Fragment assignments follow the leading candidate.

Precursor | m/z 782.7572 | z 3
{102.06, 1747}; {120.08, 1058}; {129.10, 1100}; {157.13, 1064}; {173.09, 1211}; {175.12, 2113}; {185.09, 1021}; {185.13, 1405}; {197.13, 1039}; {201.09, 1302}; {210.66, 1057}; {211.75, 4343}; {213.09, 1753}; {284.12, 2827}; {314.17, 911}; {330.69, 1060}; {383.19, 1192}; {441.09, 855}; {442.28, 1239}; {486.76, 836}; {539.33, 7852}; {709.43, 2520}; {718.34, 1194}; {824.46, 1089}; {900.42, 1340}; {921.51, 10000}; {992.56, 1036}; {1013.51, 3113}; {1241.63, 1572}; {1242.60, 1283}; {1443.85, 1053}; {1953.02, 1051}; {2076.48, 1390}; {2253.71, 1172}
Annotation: 175.12 y1 +R; 442.28 y4 +PVA; 539.33 y5 +P; 709.43 y7 +AV; 824.46 y8 +N[Deamidated]; 921.51 y9 +P; 992.56 y10 +A; 185.13 b2 +LA; 314.17 b3 +E; 900.42 b8; 1013.51 b9 +L; 1241.63 b11 +VE; 157.13 a2; 173.09 internal-AE-CO; 185.09 internal-PN[Deamidated]-CO; 197.13 internal-VP; 201.09 internal-AE; 213.09 internal-PN[Deamidated]; 284.12 internal-APN[Deamidated]; 383.19 internal-PN[Deamidated]AV; 102.06 imm. E
Proposed sequence: LAEDKDLDLVEIAPN[Deamidated]AVPPVAR
Estimated confidence: very strong
Modifications: deamidation on N15 | Calculated monoisotopic mass: 2345.2478 Da | Error: +0.8 ppm | Explained intensity: 73% | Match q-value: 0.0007 | Organism: Cupriavidus necator

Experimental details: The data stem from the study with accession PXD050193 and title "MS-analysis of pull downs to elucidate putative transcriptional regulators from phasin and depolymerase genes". Material from Cupriavidus necator H16 was analysed. Conditions of this sample: strain: Re2058/pCB113 (derived from H16); material: promoter pull-down eluate from crude protein extract; medium: mineral salts medium with canola oil and urea; treatment: promoter DNA pull-down. The digesting enzyme was trypsin. The instrument was Q Exactive HF. Peaks come from MaxQuant's processed lists, in which most multiply charged fragments are given as 1+.